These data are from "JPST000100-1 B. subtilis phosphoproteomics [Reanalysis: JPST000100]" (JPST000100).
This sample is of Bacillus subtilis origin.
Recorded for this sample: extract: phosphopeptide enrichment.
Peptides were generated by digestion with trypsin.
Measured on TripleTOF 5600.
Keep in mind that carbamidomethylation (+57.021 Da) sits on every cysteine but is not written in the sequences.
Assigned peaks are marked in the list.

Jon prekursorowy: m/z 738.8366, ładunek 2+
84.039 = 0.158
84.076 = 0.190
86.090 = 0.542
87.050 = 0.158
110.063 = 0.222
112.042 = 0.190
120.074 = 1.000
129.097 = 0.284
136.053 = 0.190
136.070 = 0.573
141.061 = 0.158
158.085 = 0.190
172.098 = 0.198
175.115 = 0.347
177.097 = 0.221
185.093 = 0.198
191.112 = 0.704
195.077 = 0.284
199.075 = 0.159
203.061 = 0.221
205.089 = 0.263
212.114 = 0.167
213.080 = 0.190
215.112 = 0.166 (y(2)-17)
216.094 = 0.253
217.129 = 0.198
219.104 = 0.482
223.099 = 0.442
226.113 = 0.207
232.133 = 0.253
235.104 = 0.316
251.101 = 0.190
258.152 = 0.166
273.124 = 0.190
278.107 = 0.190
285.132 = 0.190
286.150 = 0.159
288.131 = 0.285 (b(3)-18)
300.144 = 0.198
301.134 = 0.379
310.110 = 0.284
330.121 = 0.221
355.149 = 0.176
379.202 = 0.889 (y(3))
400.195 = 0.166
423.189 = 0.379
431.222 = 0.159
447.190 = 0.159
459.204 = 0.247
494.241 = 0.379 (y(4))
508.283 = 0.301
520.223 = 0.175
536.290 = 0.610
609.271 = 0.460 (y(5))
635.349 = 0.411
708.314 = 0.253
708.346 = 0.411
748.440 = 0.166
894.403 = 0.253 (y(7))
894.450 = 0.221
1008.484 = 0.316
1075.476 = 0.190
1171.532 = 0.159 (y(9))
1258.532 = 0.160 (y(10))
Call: AFSYNWVDDFGR, very strong
PTMs: none
Molecular formula: C69H89N17O20
Precursor error: +7.9 ppm
Organism: Bacillus subtilis
Measured neutral mass: 1475.659 Da
Order not shown by the fragments: A1-F2, Y4-N5, W6-V7, F10-R12